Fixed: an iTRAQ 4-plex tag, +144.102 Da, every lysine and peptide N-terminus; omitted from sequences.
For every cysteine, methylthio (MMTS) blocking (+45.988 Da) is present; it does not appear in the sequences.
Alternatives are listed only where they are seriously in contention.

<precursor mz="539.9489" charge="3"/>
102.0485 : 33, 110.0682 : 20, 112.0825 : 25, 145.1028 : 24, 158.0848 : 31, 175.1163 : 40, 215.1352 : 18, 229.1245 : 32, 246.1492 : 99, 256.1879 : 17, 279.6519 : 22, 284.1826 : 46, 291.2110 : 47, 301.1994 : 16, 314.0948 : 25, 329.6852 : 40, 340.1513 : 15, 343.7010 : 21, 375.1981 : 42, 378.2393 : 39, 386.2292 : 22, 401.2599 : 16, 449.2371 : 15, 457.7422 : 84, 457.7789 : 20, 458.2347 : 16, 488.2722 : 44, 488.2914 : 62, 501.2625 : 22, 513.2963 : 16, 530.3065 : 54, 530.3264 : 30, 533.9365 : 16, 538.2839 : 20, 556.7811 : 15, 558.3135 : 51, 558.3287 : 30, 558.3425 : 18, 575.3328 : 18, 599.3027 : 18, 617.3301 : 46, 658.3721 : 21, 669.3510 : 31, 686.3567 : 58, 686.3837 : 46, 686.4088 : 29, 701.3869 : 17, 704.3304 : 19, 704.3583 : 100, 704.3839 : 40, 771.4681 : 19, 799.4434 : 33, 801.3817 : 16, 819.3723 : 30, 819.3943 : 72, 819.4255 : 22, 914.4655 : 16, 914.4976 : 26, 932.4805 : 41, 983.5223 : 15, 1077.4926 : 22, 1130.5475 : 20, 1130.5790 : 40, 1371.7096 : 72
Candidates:
  RQEQLDSELEAR (confidence 0.99)
Mods: only the fixed ones
Elemental formula: C63[13C]3H112N21[15N]O25
Explained intensity: 41%
Bond coverage: 9 of 11
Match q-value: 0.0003
Neutral mass: 1616.825 Da
Fragment annotation: y6 at 704.36, b6^2 at 457.74, y7 at 819.39, y4 at 488.29, b4 at 686.36, b3 at 558.31, y5 at 617.33, y3 at 375.20, y8 at 932.48, y1 at 175.12, b5 at 799.44, b4-NH3 at 669.35, a3 at 530.33, b7^2 at 501.26, a4 at 658.37, b8 at 1130.55, b2^2 at 215.14, b6 at 914.47, p-H2O^3 at 533.94, y7-H2O at 801.38, b8-H2O^2 at 556.78, b7-H2O at 983.52, b6-NH3^2 at 449.24

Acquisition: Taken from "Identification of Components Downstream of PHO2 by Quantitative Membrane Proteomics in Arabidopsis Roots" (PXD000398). Organism: Arabidopsis thaliana. Sample conditions: material: root; fraction: SCX fraction 48. Proteins were digested with trypsin. What were the spectra measured on? TripleTOF 5600.